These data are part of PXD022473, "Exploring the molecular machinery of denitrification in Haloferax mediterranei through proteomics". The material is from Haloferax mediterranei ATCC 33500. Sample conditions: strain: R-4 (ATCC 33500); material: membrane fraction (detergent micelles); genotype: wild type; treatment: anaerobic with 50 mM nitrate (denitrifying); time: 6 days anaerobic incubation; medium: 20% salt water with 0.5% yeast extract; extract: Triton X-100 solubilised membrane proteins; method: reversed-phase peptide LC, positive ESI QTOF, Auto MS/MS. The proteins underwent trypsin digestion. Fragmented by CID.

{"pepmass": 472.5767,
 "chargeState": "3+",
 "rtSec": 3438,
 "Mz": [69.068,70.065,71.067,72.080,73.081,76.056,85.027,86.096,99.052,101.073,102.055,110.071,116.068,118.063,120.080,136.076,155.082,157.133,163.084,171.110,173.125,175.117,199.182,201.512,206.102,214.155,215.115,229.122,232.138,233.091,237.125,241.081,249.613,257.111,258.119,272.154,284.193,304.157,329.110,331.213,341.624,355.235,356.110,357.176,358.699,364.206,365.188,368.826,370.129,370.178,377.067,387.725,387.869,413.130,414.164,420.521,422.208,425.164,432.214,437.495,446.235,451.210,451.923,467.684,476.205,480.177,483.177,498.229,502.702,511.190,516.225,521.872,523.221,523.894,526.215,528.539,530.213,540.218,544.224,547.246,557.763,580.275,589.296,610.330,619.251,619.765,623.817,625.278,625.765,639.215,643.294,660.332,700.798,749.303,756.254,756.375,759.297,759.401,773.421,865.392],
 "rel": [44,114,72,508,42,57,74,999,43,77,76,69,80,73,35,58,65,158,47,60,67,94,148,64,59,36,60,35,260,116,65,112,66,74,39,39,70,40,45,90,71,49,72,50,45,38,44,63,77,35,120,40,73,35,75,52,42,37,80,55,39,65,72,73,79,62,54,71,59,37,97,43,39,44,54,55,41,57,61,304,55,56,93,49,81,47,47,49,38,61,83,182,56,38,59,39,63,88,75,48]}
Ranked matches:
  EEDGIVLIDQER (firm)
Mods: none | Molecular formula: C59H98N16O24 | Intensity explained: 37% | Bond coverage: 7 of 11 | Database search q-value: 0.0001 | Source protein: Respiratory nitrate reductase subunit beta (narH, I3R9M8) | Order not shown by the fragments: E1-I5
Annotated peaks:
- imm. L/I, 86.096
- imm. V, 72.080
- y4+, 547.246
- y5+, 660.332
- b2-H2O+, 241.081
- a5+, 516.225
- y1+, 175.117
- b6+, 643.294
- y3+, 432.214
- a1+, 102.055
- y6+, 773.421
- b3-H2O+, 356.110
- b5+, 544.224
- b5-H2O+, 526.215
- internal IDQ, 357.176
- b6-H2O+, 625.278
- y4-NH3+, 530.213
- y2+, 304.157
- b7+, 756.375
- b4-H2O+, 413.130